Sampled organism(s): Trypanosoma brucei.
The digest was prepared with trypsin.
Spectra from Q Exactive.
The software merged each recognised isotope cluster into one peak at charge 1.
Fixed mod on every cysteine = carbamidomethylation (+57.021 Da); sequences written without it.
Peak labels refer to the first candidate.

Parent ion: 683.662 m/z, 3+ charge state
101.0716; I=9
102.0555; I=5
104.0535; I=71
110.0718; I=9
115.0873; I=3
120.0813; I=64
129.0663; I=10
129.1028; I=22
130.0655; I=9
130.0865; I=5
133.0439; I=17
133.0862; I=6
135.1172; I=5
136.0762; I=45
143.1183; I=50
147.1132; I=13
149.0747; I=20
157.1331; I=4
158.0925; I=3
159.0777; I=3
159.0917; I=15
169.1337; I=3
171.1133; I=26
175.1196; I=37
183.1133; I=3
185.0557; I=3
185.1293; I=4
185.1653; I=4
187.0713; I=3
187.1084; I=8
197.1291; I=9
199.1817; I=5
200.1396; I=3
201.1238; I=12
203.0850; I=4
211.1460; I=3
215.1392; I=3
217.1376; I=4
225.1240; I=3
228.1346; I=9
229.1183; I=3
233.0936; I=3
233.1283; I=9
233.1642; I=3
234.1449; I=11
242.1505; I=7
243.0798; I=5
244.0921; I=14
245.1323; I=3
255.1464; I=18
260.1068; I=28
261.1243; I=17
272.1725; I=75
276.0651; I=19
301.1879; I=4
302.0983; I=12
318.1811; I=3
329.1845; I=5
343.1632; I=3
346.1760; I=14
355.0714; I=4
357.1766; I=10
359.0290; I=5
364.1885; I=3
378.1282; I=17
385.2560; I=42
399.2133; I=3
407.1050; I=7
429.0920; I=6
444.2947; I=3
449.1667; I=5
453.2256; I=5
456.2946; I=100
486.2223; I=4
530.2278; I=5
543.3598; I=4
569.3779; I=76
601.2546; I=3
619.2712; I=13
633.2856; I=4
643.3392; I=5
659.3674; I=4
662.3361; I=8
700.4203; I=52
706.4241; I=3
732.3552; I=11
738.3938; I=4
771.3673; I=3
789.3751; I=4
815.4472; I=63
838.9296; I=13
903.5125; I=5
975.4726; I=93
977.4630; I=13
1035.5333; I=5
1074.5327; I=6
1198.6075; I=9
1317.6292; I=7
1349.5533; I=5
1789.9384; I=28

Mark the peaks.
101.0716: int. GA-28
104.0535: immonium M
120.0813: immonium F
129.0663: int. GA
133.0439: immonium C(cam)
143.1183: a2
157.1331: int. AL-28
158.0925: y1-17
159.0777: int. DA-28
171.1133: b2
175.1196: y1
185.1293: int. AL
187.0713: int. DA
211.1460: int. LP
217.1376: int. ML-28
242.1505: int. ALG
244.0921: int. GAD
245.1323: int. ML
255.1464: y2-17
260.1068: int. VC
272.1725: y2
276.0651: int. CD
302.0983: int. DDA
318.1811: b3
343.1632: int. GADV
357.1766: int. DALG
378.1282: int. FDD
385.2560: y3
399.2133: y7-18^2+
407.1050: int. CDM
449.1667: int. FDDA
456.2946: y4
530.2278: b5-18
569.3779: y5
601.2546: b6-18
619.2712: b6
700.4203: y6
732.3552: b7
771.3673: b8-18
789.3751: b8
815.4472: y7
975.4726: y8
1074.5327: y9
1317.6292: y12
1349.5533: b13

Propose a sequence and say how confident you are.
{"AVFDDALGADVCDMLALPR": "99%"}